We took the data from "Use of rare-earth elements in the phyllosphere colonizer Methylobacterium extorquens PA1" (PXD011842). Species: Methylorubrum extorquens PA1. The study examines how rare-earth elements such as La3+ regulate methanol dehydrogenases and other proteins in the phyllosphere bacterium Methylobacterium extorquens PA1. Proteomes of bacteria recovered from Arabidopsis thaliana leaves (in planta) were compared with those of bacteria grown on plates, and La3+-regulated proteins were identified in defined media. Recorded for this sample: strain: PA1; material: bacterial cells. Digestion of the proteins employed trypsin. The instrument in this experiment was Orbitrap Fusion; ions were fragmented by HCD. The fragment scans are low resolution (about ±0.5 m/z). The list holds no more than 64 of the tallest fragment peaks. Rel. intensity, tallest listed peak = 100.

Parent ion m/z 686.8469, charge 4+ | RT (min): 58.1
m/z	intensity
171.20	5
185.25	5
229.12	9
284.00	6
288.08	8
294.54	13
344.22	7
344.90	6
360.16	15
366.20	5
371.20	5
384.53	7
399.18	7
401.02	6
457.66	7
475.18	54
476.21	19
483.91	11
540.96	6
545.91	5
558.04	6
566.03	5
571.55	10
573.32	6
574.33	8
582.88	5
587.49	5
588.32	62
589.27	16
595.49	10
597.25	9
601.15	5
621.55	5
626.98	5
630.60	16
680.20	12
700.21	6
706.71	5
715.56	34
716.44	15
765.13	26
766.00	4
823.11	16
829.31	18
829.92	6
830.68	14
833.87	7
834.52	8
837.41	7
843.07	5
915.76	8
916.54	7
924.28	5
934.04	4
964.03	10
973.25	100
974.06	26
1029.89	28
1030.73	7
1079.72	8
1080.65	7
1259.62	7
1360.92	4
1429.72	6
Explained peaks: 360.16 y3; 475.18 y4; 588.32 y5; 294.54 y5^2; 344.22 y6^2; 823.11 y23^3; 366.20 b3; 1259.62 b11; 630.60 b11^2; 680.20 b12^2; 1429.72 b13; 715.56 b13^2; 765.13 b14^2; 829.31 b15^2; 973.25 b18^2; 1029.89 b19^2; 834.52 y16-H2O^2; 964.03 b18-H2O^2; 574.33 a5; 476.21 y4 iso1; 589.27 y5 iso1
Possible sequences: {"YDSVHGRFPAEVAVEGDDIVIN(deam)GKR": "95%"}
Formula: C120H186N34O40 | Cleavages seen: 12 of 24 | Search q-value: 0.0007 | Precursor neutral mass: 2743.358 Da